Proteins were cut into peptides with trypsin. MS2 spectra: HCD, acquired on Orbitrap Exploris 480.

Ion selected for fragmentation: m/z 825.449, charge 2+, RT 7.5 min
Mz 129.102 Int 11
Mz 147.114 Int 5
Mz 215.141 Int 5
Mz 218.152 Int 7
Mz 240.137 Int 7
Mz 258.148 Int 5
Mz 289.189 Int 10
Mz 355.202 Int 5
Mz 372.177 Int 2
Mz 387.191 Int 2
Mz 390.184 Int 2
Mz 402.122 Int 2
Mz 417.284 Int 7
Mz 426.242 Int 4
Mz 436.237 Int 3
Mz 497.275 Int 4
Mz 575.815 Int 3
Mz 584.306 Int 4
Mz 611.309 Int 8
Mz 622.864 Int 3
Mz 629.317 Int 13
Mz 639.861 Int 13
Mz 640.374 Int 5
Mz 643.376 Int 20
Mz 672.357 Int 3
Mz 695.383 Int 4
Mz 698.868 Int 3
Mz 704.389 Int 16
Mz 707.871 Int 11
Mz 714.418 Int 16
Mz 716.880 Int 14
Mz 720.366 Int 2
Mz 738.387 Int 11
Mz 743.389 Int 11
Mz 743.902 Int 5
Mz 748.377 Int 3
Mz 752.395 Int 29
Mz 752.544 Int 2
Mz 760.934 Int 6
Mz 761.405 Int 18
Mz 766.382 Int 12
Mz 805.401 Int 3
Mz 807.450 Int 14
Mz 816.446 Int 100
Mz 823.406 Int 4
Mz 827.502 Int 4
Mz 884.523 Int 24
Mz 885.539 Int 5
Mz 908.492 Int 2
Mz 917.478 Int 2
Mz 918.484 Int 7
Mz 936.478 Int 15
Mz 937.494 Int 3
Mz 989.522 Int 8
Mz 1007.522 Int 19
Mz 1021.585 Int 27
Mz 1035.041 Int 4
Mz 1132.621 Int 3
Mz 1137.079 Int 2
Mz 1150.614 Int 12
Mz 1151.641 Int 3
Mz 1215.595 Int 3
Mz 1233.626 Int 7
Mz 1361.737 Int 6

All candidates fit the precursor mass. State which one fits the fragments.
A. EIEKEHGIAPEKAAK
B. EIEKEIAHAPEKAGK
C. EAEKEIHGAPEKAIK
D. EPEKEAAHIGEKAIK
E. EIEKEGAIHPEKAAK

Result: A, EIEKEHGIAPEKAAK. Looking at matched b and y ions, we get 23 for A, 11 for B, 3 for C, 3 for D and 17 for E.

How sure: 0.99
Fragment assignments: y1-H2O 129.102, y1 147.114, a2 215.141, y2 218.152, internal-EK-H2O 240.137, internal-EK 258.148, y3 289.189, internal-PEK 355.202, b3 372.177, internal-EKE 387.191, y4 417.284, internal-PEKAA 497.275, y11²⁺ 575.815, b5-H2O 611.309, b5 629.317, y12²⁺ 639.861, y6 643.376, b12-H2O²⁺ 672.357, y13-H2O²⁺ 695.383, y13²⁺ 704.389, b13-H2O²⁺ 707.871, y7 714.418, b13²⁺ 716.880, a6 738.387, b14-H2O²⁺ 743.389, b6-H2O 748.377, b14²⁺ 752.395, y14²⁺ 760.934, b6 766.382, b7-H2O 805.401, parent-H2O²⁺ 816.446, b7 823.406, y8 827.502, y9 884.523, a8 908.492, b8-H2O 918.484, b8 936.478, b9-H2O 989.522, b9 1007.522, y10 1021.585, y11-H2O 1132.621, y11 1150.614, b11-H2O 1215.595, b11 1233.626, b12 1361.737